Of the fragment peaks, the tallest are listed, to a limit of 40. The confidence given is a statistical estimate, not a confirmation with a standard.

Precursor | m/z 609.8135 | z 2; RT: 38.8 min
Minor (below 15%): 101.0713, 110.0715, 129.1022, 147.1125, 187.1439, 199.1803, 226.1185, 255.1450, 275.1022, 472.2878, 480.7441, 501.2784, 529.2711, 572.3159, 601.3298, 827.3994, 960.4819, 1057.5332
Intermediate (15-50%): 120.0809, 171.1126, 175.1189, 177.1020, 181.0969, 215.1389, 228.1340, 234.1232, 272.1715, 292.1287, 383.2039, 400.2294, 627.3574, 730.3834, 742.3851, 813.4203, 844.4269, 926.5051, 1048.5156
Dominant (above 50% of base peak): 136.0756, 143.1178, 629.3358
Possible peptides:
- GIGFNTGATQPR - secure
PTMs: none; Chemical formula: C52H83N17O17; Calculated mass: 1217.6153 Da; Precursor error: -2.3 ppm; Residues the ladder does not order: G1-I2
Assigned peaks: a(2) at 143.12 | y(6) at 629.34 | F immonium at 120.08 | y(8) at 844.43 | y(7) at 730.38 | y(3) at 400.23 | y(10) at 1048.52 | b(2) at 171.11 | b(3) at 228.13 | y(2) at 272.17 | y(1) at 175.12 | y(3)-NH3 at 383.20 | y(4) at 501.28 | Q immonium at 101.07 | y(2)-NH3 at 255.15 | y(5) at 572.32 | y(8)-NH3 at 827.40 | int. QP at 226.12

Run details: Taxonomy: Drosophila melanogaster. Proteolytic enzyme: trypsin. Fragmentation by HCD; spectra measured on Q Exactive.